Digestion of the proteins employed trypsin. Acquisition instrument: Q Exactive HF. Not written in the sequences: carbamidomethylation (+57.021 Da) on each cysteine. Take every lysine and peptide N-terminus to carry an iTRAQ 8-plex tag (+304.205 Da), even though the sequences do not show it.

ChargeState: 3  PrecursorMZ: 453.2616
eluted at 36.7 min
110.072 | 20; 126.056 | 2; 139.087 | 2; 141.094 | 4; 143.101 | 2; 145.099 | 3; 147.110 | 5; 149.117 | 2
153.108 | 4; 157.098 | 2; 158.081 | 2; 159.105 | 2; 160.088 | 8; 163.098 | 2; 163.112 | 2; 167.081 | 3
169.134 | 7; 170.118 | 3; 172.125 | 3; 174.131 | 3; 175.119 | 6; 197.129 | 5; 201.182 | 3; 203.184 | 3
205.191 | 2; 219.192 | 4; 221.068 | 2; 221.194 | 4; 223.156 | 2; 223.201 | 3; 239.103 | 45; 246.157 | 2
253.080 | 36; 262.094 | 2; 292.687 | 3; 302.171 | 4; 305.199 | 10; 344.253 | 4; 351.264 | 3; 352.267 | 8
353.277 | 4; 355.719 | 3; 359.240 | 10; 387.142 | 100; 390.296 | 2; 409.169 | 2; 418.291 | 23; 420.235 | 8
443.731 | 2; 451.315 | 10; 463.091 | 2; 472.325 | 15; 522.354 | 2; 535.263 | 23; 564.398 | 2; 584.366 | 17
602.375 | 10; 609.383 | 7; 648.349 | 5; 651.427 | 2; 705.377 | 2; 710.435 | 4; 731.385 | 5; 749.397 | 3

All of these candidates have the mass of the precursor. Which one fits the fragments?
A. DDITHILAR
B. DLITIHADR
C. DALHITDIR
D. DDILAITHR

The answer is A. Count of matched b and y ions: 13 for A, 2 for B, 2 for C and 6 for D.

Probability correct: 99%
Fragment matches: immonium H at 110.072, y1 at 175.119, y2 at 246.157, y5²⁺ at 305.199, y6²⁺ at 355.719, y3 at 359.240, b1 at 420.235, b5²⁺ at 443.731, y4 at 472.325, b2 at 535.263, y5 at 609.383, b3 at 648.349, y6 at 710.435, b4-H2O at 731.385, b4 at 749.397